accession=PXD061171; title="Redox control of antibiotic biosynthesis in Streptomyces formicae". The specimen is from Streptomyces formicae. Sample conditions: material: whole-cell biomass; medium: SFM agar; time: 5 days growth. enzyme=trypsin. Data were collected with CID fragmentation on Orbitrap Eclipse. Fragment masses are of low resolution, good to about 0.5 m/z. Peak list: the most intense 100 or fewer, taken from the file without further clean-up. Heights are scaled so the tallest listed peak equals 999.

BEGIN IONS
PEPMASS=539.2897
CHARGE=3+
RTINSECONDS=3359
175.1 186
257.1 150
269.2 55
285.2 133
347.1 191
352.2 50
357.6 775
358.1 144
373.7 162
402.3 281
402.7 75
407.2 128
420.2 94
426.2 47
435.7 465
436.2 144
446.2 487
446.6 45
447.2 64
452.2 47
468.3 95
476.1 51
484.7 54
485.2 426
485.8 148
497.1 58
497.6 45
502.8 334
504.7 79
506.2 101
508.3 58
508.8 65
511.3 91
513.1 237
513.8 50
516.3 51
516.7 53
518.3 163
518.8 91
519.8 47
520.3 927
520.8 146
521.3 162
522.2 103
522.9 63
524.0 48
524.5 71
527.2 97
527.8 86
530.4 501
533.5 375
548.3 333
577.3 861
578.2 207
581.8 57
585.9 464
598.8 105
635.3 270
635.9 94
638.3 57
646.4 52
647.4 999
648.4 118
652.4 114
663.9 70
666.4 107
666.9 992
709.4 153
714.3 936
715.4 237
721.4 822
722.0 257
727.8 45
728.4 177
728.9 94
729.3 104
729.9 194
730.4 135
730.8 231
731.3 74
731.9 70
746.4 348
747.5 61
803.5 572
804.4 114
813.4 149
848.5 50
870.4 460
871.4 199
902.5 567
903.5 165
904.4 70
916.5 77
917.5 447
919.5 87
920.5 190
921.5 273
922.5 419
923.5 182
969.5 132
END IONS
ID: (tmtpro)-DGAVVGVHMVGDR
Reliability: near certain
Formula: C62[13C]7H115N19[15N]2O21S
Precursor error: +0.0 ppm
Share of listed intensity explained: 58%
Bonds covered: 11 of 12
Observed mass: 1614.847 Da
Order taken from the database: G2-A3
Matched peaks: 175.1 (y1); 347.1 (y3); 357.6 (y6++); 402.3 (b6++); 407.2 (y7++); 420.2 (b1); 435.7 (y8++); 446.2 (y4); 485.2 (y9++); 511.3 (b8-H2O++); 520.3 (a3 or b8++); 533.5 (parent-H2O+++); 548.3 (b3); 577.3 (y5); 578.2 (y5 isotope); 585.9 (b9++); 598.8 (y12++); 635.3 (b10++); 647.4 (b4); 648.4 (b4 isotope); 663.9 (b11++); 714.3 (y6); 715.4 (y6 isotope); 721.4 (b12++); 746.4 (b5); 747.5 (b5 isotope); 803.5 (b6); 804.4 (b6 isotope); 813.4 (y7); 870.4 (y8); 871.4 (y8 isotope); 902.5 (b7); 903.5 (b7 isotope); 969.5 (y9)